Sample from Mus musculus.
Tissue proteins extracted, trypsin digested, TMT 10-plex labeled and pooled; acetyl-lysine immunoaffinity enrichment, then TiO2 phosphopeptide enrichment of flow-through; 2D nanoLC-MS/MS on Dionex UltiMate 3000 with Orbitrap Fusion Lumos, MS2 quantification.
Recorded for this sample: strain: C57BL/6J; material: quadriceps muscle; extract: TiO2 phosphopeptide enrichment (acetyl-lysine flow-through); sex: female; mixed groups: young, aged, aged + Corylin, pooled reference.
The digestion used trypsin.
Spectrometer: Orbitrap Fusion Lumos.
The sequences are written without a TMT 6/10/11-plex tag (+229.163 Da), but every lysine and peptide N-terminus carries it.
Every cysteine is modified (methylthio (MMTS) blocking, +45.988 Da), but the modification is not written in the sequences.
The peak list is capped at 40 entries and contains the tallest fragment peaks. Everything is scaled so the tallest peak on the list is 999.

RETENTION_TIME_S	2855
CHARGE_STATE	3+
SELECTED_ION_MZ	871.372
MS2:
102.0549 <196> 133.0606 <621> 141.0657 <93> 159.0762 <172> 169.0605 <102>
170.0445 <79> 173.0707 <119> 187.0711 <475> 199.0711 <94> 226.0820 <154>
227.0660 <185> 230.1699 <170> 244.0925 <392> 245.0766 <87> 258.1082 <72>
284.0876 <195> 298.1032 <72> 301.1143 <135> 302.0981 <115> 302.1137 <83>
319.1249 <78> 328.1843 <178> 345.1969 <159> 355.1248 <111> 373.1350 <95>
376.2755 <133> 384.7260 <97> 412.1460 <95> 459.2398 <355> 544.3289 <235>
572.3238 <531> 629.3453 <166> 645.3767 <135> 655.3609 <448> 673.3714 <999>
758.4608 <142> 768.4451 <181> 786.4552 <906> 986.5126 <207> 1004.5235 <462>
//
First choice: DNLTLW[Dioxidation]TSENQGDEGDAGEGEN
Match probability: 0.40
Assignments:
mz,ion
133.0606,y1
319.1249,y3
345.1969,b1
459.2398,b2
572.3238,b3
673.3714,b4
786.4552,b5
1004.5235,b6
244.0925,y2-H2O
245.0766,y2-NH3
301.1143,y3-H2O
302.0981,y3-NH3
655.3609,b4-H2O
768.4451,b5-H2O
986.5126,b6-H2O
544.3289,a3
645.3767,a4
758.4608,a5
159.0762,internal-EG-CO
169.0605,internal-EG-H2O
187.0711,internal-EG
258.1082,internal-AGE
373.1350,internal-EGDA
102.0549,imm(E)
230.1699,cleaved tag